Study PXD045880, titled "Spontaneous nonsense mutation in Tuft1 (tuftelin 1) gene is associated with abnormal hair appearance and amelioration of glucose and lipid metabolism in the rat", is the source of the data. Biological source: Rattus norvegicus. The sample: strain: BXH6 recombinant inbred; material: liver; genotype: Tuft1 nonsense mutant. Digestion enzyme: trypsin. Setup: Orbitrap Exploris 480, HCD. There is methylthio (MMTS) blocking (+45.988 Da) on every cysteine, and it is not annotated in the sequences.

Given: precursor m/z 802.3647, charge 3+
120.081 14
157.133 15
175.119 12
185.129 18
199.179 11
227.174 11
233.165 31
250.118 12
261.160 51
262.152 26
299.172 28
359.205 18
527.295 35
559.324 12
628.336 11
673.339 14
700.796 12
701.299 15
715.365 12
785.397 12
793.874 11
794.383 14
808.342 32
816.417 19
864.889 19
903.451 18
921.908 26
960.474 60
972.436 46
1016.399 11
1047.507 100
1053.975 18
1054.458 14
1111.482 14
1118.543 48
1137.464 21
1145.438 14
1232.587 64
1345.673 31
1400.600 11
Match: LANYTNLSQGVVEHEEDEDSR (near certain)
PTMs: none; Chemical formula: C99H153N29O41; Calculated monoisotopic mass: 2404.0779 Da; Error: -2.3 ppm; Intensity explained: 32%; Bond coverage: 11 of 20; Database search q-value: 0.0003; Organism: Rattus norvegicus; Observed mass: 2404.072 Da; Order not shown by the fragments: L1-A2, S8-Q9, G10-V12, H14-D19
Annotated peaks: 175.119 (y_1), 262.152 (y_2), 1016.399 (y_8), 1145.438 (y_9), 1400.600 (y_12), 700.796 (y_12^2), 808.342 (y_14^2), 864.889 (y_15^2), 921.908 (y_16^2), 972.436 (y_17^2), 1053.975 (y_18^2), 185.129 (b_2), 299.172 (b_3), 157.133 (a_2), 701.299 (y_12^2+i)